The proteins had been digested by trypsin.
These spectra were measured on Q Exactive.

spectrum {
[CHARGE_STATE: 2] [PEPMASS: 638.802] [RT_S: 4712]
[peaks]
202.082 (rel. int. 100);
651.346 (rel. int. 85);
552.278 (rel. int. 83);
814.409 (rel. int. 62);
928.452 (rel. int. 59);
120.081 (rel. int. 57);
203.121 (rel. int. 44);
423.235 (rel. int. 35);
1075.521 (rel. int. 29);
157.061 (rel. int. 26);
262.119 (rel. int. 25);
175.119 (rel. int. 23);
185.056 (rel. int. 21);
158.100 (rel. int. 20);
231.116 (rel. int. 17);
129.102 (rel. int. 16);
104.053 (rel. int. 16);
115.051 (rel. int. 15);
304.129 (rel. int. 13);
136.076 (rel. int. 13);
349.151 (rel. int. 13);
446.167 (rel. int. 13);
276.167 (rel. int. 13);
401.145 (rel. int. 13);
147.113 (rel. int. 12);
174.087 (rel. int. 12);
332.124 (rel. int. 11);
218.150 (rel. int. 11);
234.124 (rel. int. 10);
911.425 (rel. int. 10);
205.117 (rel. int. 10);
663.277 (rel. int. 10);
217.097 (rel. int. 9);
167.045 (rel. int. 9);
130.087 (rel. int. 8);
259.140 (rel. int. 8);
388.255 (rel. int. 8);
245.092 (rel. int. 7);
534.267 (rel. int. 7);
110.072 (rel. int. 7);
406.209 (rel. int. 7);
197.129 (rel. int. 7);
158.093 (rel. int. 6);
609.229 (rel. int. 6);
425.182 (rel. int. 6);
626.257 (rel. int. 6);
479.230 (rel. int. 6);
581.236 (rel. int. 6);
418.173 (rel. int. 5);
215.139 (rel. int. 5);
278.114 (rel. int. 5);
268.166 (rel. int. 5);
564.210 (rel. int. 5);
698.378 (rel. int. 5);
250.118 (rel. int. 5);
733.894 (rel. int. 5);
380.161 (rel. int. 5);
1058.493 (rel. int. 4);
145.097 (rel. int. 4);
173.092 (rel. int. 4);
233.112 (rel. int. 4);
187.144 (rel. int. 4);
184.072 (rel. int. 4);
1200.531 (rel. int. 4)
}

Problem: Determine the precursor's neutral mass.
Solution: That works out to 1275.589 Da: (m/z − 1.00728) × 2.

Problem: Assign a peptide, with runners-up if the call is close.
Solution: SNFNYVEFTR - 99%

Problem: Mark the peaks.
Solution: [(120.08, "Imm-F"), (136.08, "Imm-Y"), (158.09, "y1-NH3"), (174.09, "a2"), (175.12, "y1"), (184.07, "b2-H2O"), (185.06, "b2-NH3"), (202.08, "b2"), (234.12, "internal-NF-CO"), (250.12, "internal-NY-CO"), (259.14, "y2-NH3"), (262.12, "internal-NF"), (276.17, "y2"), (278.11, "internal-NY"), (332.12, "b3-NH3"), (349.15, "b3"), (406.21, "y3-NH3"), (423.24, "y3"), (425.18, "internal-FNY"), (446.17, "b4-NH3"), (534.27, "y4-H2O"), (552.28, "y4"), (609.23, "b5-NH3"), (626.26, "b5"), (651.35, "y5"), (814.41, "y6"), (911.43, "y7-NH3"), (928.45, "y7"), (1058.49, "y8-NH3"), (1075.52, "y8")]

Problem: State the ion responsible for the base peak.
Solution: The annotation at m/z 202.082 is b2, which stands for the first 2 residues (SN), charge 1+.

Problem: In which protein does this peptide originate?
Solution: Myosin, light chain 12, genome duplicate 1 (myl12.1, A0A8C4I0A4), residues 157 to 166; number of other genes with the same peptide: 1.

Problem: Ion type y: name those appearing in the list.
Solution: y1, y2, y3, y4, y5, y6, y7 and y8.

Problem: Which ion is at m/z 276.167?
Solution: mz=276.167; ion=y2; description=the last 2 residues (TR), charge 1+